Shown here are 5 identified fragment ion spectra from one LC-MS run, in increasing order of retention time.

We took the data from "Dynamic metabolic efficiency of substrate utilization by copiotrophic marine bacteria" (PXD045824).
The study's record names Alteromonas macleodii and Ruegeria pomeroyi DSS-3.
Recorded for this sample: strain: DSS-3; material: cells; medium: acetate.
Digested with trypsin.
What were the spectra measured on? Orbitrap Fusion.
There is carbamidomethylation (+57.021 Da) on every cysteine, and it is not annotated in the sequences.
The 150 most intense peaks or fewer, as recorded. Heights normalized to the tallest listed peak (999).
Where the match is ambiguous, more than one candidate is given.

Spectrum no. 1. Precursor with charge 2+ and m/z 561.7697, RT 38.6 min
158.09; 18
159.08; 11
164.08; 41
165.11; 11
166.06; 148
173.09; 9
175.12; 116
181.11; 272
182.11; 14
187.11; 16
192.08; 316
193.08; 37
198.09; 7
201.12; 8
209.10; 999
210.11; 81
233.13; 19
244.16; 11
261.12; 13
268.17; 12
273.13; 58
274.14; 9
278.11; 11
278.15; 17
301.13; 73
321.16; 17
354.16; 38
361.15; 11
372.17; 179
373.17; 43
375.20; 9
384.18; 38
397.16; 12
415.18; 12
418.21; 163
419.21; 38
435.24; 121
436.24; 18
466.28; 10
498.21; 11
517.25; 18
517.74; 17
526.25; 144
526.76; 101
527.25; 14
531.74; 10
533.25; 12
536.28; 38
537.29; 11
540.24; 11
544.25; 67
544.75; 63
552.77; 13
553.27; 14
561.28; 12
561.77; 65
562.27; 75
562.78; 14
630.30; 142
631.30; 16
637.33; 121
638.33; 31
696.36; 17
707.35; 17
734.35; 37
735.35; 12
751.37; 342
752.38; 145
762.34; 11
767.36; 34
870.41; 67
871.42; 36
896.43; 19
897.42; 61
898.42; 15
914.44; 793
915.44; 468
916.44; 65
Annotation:
m/z 175.12: y_1
m/z 435.24: y_3
m/z 536.28: y_4
m/z 637.33: y_5
m/z 751.37: y_6
m/z 914.44: y_7
m/z 526.25: y_8++
m/z 209.10: b_2
m/z 372.17: b_3
m/z 158.09: y_1-NH3
m/z 321.16: y_2-NH3
m/z 418.21: y_3-NH3
m/z 734.35: y_6-NH3
m/z 896.43: y_7-H2O
m/z 897.42: y_7-NH3
m/z 517.25: y_8-H2O++
m/z 354.16: b_3-H2O
m/z 181.11: a_2
m/z 552.77: parent-H2O++
m/z 561.77: parent++
m/z 233.13: int(PY-CO)
m/z 261.12: int(PY)
m/z 273.13: int(HY-CO)
m/z 278.11: int(YN)
m/z 301.13: int(HY)
m/z 182.11: a_2 isotope
m/z 210.11: b_2 isotope
m/z 274.14: int(HY-CO) isotope
m/z 373.17: b_3 isotope
m/z 419.21: y_3-NH3 isotope
m/z 436.24: y_3 isotope
m/z 526.76: y_8++ isotope
m/z 527.25: y_8++ 2nd isotope
m/z 537.29: y_4 isotope
m/z 553.27: parent-H2O++ isotope
m/z 562.27: parent++ isotope
m/z 638.33: y_5 isotope
m/z 735.35: y_6-NH3 isotope
m/z 752.38: y_6 isotope
m/z 898.42: y_7-NH3 isotope
m/z 915.44: y_7 isotope
m/z 916.44: y_7 2nd isotope
ID: AHYNTTPYR - 99%

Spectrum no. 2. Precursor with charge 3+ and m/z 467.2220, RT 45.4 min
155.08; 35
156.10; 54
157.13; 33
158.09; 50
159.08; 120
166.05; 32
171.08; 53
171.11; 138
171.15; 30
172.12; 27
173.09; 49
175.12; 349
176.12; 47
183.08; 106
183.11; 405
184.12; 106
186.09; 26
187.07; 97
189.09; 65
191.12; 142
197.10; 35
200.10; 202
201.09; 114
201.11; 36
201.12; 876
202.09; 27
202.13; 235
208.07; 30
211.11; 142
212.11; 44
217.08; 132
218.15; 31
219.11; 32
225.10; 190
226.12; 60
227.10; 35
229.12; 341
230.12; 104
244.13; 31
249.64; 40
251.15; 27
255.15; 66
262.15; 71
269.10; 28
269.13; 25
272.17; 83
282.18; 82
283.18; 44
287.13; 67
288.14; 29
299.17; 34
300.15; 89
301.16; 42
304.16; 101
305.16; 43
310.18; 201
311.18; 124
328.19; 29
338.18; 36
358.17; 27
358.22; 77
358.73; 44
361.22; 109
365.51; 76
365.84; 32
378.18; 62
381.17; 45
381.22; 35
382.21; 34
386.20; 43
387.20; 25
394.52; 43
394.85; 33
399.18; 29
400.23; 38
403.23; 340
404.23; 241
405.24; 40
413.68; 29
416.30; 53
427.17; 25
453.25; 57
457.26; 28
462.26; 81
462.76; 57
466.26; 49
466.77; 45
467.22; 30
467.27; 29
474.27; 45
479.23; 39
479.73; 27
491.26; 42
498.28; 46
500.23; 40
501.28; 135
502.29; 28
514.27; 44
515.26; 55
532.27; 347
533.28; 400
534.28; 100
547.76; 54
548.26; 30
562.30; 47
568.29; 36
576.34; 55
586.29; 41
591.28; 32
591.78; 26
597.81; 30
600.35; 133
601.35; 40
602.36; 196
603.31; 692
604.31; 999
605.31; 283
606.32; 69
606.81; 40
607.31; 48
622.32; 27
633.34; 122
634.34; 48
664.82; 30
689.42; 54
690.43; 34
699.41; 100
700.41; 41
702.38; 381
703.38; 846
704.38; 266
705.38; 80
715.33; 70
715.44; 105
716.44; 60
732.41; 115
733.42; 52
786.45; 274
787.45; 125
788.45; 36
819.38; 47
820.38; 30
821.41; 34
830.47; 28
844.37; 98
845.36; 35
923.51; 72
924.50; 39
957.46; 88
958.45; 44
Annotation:
m/z 175.12: y_1
m/z 262.15: y_2
m/z 361.22: y_3
m/z 498.28: y_4
m/z 249.64: y_4++
m/z 715.33: y_6
m/z 358.17: y_6++
m/z 844.37: y_7
m/z 957.46: y_8
m/z 479.23: y_8++
m/z 547.76: y_9++
m/z 365.51: y_9+++
m/z 591.28: y_10++
m/z 394.52: y_10+++
m/z 219.11: b_2
m/z 158.09: y_1-NH3
m/z 413.68: y_7-H2O++
m/z 191.12: a_2
m/z 467.22: parent+++
m/z 176.12: y_1 isotope
m/z 365.84: y_9+++ isotope
m/z 394.85: y_10+++ isotope
m/z 479.73: y_8++ isotope
m/z 548.26: y_9++ isotope
m/z 591.78: y_10++ isotope
m/z 958.45: y_8 isotope
ID: AFSHLEGCHVSR - 90%
Likely co-fragmented peptide: AQVAALCAK, charge 2, m/z 466.25; its peaks: b_2 200.10, y_2 218.15, b_3 299.17, y_3 378.18, y_4 491.26, y_5 562.30, y_6 633.34, y_7 732.41

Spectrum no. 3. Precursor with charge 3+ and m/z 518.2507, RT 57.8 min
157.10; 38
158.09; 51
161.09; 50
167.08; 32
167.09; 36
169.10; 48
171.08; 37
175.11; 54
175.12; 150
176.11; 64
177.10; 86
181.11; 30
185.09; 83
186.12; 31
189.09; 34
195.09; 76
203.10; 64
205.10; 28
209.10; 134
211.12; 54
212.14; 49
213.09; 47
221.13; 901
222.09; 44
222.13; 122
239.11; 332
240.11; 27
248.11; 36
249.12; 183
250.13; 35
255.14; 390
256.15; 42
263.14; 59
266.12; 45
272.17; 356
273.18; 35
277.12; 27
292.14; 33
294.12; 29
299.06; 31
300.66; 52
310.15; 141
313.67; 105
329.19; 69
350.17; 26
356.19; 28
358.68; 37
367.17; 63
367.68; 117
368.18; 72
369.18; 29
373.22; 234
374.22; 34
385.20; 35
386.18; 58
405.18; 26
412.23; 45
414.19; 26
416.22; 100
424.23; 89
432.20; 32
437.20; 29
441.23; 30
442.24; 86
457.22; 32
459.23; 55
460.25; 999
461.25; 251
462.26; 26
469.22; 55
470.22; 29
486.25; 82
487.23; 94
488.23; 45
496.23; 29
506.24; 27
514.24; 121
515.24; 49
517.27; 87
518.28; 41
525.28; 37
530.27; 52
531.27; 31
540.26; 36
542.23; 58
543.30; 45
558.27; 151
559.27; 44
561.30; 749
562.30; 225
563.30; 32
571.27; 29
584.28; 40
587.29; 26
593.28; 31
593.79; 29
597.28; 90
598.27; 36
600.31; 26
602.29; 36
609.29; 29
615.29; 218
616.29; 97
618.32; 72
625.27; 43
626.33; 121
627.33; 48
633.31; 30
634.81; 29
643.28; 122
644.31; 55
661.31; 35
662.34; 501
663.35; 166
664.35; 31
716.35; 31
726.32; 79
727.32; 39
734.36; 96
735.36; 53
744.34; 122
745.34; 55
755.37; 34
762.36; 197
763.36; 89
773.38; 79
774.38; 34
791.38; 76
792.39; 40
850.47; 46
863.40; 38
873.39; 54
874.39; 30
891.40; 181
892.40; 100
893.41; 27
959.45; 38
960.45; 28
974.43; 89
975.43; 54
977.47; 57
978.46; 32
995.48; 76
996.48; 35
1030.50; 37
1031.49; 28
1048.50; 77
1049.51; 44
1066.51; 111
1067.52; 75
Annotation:
m/z 175.12: y_1
m/z 272.17: y_2
m/z 373.22: y_3
m/z 460.25: y_4
m/z 561.30: y_5
m/z 662.34: y_6
m/z 791.38: y_7
m/z 995.48: y_9
m/z 1066.51: y_10
m/z 602.29: y_11++
m/z 249.12: b_2
m/z 350.17: b_3
m/z 487.23: b_4
m/z 558.27: b_5
m/z 615.29: b_6
m/z 762.36: b_7
m/z 891.40: b_8
m/z 158.09: y_1-NH3
m/z 255.14: y_2-NH3
m/z 356.19: y_3-NH3
m/z 442.24: y_4-H2O
m/z 773.38: y_7-H2O
m/z 977.47: y_9-H2O
m/z 1048.50: y_10-H2O
m/z 593.28: y_11-H2O++
m/z 469.22: b_4-H2O
m/z 540.26: b_5-H2O
m/z 597.28: b_6-H2O
m/z 744.34: b_7-H2O
m/z 873.39: b_8-H2O
m/z 437.20: b_8-H2O++
m/z 974.43: b_9-H2O
m/z 221.13: a_2
m/z 459.23: a_4
m/z 530.27: a_5
m/z 734.36: a_7
m/z 863.40: a_8
m/z 161.09: int(TS-CO)
m/z 171.08: int(TS-H2O)
m/z 175.11: int(TT-CO)
m/z 177.10: int(GF-CO)
m/z 181.11: int(HA-CO)
m/z 185.09: int(TT-H2O)
m/z 189.09: int(TS)
m/z 203.10: int(TT)
m/z 205.10: int(GF)
m/z 209.10: int(HA)
m/z 211.12: int(TH-CO)
m/z 239.11: int(TH)
m/z 266.12: int(HAG)
m/z 277.12: int(FE)
m/z 292.14: int(THA-H2O)
m/z 310.15: int(THA)
m/z 367.17: int(THAG)
m/z 386.18: int(FTH)
m/z 405.18: int(AGFE)
m/z 457.22: int(FTHA)
m/z 222.13: a_2 isotope
m/z 250.13: b_2 isotope
m/z 256.15: y_2-NH3 isotope
m/z 273.18: y_2 isotope
m/z 374.22: y_3 isotope
m/z 461.25: y_4 isotope
m/z 462.26: y_4 2nd isotope
m/z 470.22: b_4-H2O isotope
m/z 531.27: a_5 isotope
m/z 559.27: b_5 isotope
m/z 562.30: y_5 isotope
m/z 563.30: y_5 2nd isotope
m/z 593.79: y_11-H2O++ isotope
m/z 598.27: b_6-H2O isotope
m/z 616.29: b_6 isotope
m/z 663.35: y_6 isotope
m/z 664.35: y_6 2nd isotope
m/z 735.36: a_7 isotope
m/z 745.34: b_7-H2O isotope
m/z 763.36: b_7 isotope
m/z 774.38: y_7-H2O isotope
m/z 792.39: y_7 isotope
m/z 874.39: b_8-H2O isotope
m/z 892.40: b_8 isotope
m/z 893.41: b_8 2nd isotope
m/z 975.43: b_9-H2O isotope
m/z 978.46: y_9-H2O isotope
m/z 996.48: y_9 isotope
m/z 1049.51: y_10-H2O isotope
m/z 1067.52: y_10 isotope
ID: TFTHAGFETTSTPR - 99%

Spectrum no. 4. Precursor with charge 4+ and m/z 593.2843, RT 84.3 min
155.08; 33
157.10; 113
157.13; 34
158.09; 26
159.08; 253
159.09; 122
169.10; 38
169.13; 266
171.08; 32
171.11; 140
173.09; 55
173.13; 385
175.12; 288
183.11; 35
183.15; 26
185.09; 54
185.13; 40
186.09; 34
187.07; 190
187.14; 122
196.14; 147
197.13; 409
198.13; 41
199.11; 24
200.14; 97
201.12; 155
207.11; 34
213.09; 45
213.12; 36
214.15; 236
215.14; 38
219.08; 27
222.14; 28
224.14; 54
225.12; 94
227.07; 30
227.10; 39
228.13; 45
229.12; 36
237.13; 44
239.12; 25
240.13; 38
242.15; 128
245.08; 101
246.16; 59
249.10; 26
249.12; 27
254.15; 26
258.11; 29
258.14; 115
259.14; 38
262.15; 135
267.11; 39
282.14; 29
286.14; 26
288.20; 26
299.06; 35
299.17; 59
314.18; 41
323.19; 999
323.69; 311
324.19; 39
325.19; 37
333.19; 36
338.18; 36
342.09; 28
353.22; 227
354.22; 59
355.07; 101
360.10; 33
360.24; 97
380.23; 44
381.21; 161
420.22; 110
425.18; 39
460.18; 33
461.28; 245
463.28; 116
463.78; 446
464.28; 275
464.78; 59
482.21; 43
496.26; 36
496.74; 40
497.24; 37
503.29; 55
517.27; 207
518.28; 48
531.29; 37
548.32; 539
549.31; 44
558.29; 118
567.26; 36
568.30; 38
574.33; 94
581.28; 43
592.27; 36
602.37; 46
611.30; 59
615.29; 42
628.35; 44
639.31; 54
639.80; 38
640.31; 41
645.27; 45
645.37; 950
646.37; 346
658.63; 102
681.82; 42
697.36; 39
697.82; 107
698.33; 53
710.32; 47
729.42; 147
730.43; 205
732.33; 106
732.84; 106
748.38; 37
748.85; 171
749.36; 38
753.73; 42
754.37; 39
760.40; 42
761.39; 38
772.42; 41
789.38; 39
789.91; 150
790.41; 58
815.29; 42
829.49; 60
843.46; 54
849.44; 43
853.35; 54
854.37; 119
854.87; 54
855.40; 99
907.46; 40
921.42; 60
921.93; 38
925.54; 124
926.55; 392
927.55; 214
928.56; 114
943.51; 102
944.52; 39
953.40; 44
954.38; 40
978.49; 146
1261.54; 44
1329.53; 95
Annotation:
m/z 360.24: y_3
m/z 461.28: y_4
m/z 548.32: y_5
m/z 645.37: y_6
m/z 323.19: y_6++
m/z 760.40: y_7
m/z 921.42: y_17++
m/z 710.32: y_20+++
m/z 242.15: b_2
m/z 299.17: b_3
m/z 222.14: y_4-H2O++
m/z 531.29: y_5-NH3
m/z 314.18: y_6-H2O++
m/z 224.14: b_2-H2O
m/z 225.12: b_2-NH3
m/z 282.14: b_3-NH3
m/z 380.23: b_4-H2O
m/z 381.21: b_4-NH3
m/z 754.37: b_7-H2O
m/z 496.74: b_9-H2O++
m/z 639.31: b_12-H2O++
m/z 639.80: b_12-NH3++
m/z 732.33: b_14-H2O++
m/z 854.37: b_16-H2O++
m/z 214.15: a_2
m/z 258.11: int(EGA)
m/z 286.14: int(VEG)
m/z 338.18: int(THV)
m/z 342.09: int(DED-H2O)
m/z 360.10: int(DED)
m/z 482.21: int(GWTH)
m/z 159.09: Imm-W
m/z 323.69: y_6++ isotope
m/z 324.19: y_6++ 2nd isotope
m/z 497.24: b_9-H2O++ isotope
m/z 549.31: y_5 isotope
m/z 640.31: b_12-NH3++ isotope
m/z 646.37: y_6 isotope
m/z 854.87: b_16-H2O++ isotope
m/z 921.93: y_17++ isotope
ID: QLGVMGWTHVEGADEDPSTGRK - 90%

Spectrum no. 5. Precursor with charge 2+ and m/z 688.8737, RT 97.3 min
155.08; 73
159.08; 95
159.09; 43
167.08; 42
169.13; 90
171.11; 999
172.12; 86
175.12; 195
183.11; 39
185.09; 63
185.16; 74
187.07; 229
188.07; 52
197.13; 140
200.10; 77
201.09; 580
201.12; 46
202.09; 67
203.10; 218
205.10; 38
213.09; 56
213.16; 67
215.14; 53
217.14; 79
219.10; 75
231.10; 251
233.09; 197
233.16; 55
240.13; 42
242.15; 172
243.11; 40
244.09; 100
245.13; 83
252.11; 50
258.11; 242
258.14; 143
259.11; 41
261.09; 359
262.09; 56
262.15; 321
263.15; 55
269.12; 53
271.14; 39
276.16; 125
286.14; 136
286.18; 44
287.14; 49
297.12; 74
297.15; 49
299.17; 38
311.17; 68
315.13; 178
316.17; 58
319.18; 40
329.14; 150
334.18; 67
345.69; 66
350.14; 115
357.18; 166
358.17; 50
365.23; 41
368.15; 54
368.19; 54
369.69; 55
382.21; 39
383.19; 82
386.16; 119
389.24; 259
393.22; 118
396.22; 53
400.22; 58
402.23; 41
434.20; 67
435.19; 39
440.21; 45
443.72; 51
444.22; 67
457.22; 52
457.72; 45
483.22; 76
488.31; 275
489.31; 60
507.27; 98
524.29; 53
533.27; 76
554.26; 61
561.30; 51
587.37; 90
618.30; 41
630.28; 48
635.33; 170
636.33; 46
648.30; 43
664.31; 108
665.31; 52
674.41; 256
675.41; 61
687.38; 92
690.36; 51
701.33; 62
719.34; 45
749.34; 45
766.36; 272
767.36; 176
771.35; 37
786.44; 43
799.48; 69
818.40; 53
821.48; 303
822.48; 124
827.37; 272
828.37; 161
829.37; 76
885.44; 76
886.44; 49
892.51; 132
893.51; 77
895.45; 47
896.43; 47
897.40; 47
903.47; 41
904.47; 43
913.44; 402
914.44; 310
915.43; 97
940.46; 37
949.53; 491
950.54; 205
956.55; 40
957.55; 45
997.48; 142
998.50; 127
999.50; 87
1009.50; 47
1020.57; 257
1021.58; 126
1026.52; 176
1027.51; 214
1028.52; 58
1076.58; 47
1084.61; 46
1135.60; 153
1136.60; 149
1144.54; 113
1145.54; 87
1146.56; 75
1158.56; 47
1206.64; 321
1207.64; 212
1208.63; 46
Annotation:
m/z 276.16: y_2
m/z 389.24: y_3
m/z 488.31: y_4
m/z 587.37: y_5
m/z 674.41: y_6
m/z 821.48: y_7
m/z 892.51: y_8
m/z 949.53: y_9
m/z 1020.57: y_10
m/z 1135.60: y_11
m/z 1206.64: y_12
m/z 171.11: b_2
m/z 242.15: b_3
m/z 357.18: b_4
m/z 258.14: y_2-H2O
m/z 402.23: y_7-H2O++
m/z 200.10: int(AGA)
m/z 244.09: int(DAG)
m/z 258.11: int(ADA)
m/z 286.14: int(VAD)
m/z 286.18: int(SVV)
m/z 315.13: int(ADAG)
m/z 316.17: int(FSV-H2O)
m/z 334.18: int(FSV)
m/z 172.12: b_2 isotope
m/z 259.11: int(ADA) isotope
m/z 489.31: y_4 isotope
m/z 675.41: y_6 isotope
m/z 822.48: y_7 isotope
m/z 893.51: y_8 isotope
m/z 950.54: y_9 isotope
m/z 1021.58: y_10 isotope
m/z 1136.60: y_11 isotope
m/z 1207.64: y_12 isotope
ID: AVADAGAFSVVLEK - 99%
Likely co-fragmented peptide: TEFGIYMVGDSR, charge 2, m/z 687.82; its peaks: y_1 175.12, b_2 231.10, y_2 262.15, y_4 434.20, b_4 435.19, y_5 533.27, y_6 664.31, y_7 827.37, y_8 940.46, y_9 997.48, y_10 1144.54